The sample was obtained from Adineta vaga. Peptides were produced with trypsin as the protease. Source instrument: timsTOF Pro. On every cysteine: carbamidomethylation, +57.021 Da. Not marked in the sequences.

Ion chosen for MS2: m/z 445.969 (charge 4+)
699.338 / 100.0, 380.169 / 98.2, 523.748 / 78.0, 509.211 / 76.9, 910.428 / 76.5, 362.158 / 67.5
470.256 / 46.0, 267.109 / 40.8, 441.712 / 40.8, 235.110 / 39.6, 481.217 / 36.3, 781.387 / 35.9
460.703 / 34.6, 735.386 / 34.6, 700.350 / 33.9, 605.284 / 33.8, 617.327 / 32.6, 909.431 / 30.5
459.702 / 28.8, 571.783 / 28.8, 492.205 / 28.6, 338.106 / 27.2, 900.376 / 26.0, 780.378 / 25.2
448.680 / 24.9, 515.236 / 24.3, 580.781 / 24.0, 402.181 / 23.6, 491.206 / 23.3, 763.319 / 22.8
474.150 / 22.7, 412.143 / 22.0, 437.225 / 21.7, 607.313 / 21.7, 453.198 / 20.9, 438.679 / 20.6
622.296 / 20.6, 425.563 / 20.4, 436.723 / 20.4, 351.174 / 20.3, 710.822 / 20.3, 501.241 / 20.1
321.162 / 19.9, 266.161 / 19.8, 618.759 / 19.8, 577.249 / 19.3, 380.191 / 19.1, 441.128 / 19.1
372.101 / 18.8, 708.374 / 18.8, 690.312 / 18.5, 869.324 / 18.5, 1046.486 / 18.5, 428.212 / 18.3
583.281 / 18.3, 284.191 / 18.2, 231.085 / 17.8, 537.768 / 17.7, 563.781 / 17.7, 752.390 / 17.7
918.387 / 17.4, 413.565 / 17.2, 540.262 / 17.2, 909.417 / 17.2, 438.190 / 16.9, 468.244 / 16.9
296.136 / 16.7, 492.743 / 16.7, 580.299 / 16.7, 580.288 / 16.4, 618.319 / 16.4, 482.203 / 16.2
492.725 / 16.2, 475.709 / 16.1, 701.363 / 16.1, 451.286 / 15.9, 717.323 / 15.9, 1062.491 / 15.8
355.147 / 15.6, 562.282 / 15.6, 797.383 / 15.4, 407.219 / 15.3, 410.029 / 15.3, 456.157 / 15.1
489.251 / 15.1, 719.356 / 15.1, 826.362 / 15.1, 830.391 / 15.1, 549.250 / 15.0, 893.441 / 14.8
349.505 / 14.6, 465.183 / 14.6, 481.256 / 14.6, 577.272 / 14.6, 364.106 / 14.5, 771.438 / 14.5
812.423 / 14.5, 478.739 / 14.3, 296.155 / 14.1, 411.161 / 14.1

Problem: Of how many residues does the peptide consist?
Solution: 13 residues long.

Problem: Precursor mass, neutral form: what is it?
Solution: Computed: 1779.847 Da. Method: (m/z − 1.00728) × 4.

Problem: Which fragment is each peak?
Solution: 470.256 y3 +WHK | 617.327 y4 +F | 780.378 y5 +Y | 909.431 y6 +E | 1046.486 y7 +H | 523.748 y7^2 | 349.505 y7^3 | 580.288 y8^2 +I | 701.363 y10^2 +EI | 380.169 b3 +HQN | 509.211 b4 +E | 622.296 b5 +I | 735.386 b6 +I | 436.723 b7^2 +H | 501.241 b8^2 +E | 266.161 y2-H2O | 515.236 y7-NH3^2 | 571.783 y8-NH3^2 | 362.158 b3-H2O | 491.206 b4-H2O | 428.212 b7-NH3^2 | 492.725 b8-NH3^2 | 481.217 a4 | 441.712 precursor-NH3^4 | 380.191 int. IHE | 437.225 b7^2+i

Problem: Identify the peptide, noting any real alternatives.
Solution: {"HQNEIIHEYFWHK": "99%"}

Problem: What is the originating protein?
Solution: Pyruvate decarboxylase (EDS130_LOCUS2196, A0A814FSA0, Adineta ricciae), residues 364 to 376.